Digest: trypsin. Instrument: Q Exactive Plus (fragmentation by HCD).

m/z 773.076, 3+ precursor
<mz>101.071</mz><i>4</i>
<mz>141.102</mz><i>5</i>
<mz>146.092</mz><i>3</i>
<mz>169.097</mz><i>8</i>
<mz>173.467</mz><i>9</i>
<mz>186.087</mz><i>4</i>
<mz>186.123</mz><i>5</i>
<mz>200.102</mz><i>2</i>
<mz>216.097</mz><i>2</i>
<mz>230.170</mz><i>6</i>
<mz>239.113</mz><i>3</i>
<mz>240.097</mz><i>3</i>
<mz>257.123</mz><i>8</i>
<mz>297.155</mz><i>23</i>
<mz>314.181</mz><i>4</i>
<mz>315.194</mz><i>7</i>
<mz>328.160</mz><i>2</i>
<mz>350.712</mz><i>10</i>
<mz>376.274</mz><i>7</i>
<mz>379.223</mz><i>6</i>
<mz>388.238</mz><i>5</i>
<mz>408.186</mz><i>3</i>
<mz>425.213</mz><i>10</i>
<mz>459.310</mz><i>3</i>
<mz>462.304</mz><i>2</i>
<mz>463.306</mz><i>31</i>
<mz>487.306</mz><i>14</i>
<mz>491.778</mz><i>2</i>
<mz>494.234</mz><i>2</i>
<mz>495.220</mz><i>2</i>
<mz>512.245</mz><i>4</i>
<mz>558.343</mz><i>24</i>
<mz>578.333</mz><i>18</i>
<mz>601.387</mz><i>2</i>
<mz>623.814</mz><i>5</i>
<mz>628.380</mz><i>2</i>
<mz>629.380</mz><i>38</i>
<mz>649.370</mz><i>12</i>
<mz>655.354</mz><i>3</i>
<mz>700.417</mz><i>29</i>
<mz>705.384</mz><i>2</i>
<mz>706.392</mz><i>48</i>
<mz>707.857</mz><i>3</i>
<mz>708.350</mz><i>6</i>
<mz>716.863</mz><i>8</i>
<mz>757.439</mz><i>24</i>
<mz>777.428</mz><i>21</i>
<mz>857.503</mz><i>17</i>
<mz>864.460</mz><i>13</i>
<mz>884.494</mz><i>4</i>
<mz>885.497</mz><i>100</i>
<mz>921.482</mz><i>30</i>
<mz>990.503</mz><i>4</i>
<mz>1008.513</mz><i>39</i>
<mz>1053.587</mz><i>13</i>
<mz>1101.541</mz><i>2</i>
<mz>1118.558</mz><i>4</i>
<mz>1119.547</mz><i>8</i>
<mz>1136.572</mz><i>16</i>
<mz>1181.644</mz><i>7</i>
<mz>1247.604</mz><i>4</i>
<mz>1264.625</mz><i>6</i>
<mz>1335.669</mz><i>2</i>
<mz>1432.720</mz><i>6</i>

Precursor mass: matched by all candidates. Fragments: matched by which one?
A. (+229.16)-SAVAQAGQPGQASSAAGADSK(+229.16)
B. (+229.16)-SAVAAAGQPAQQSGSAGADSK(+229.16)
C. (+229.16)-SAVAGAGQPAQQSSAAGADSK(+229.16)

Result: B, (+229.16)-SAVAAAGQPAQQSGSAGADSK(+229.16).

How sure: firm, 99%
Fragment annotation: 101.071 = Q immonium, 141.102 = internal-PA-CO, 169.097 = internal-PA, 186.087 = internal-GQ, 200.102 = internal-AQ, 216.097 = internal-QS, 230.170 = cleaved tag, 257.123 = internal-QQ, 297.155 = internal-QPA, 328.160 = internal-AQQ, 376.274 = y1, 388.238 = b2, 425.213 = internal-QPAQ, 459.310 = a3, 463.306 = y2, 487.306 = b3, 512.245 = internal-PAQQS, 558.343 = b4, 578.333 = y3, 601.387 = a5, 623.814 = y11-H2O++, 629.380 = b5, 649.370 = y4, 700.417 = b6, 706.392 = y5, 707.857 = y13-H2O++, 708.350 = y13-NH3++, 716.863 = y13++, 757.439 = b7, 777.428 = y6, 857.503 = a8, 864.460 = y7, 885.497 = b8, 921.482 = y8, 990.503 = y9-H2O, 1008.513 = y9, 1053.587 = b10, 1118.558 = y10-H2O, 1119.547 = y10-NH3, 1136.572 = y10, 1181.644 = b11, 1247.604 = y11-NH3, 1264.625 = y11, 1335.669 = y12, 1432.720 = y13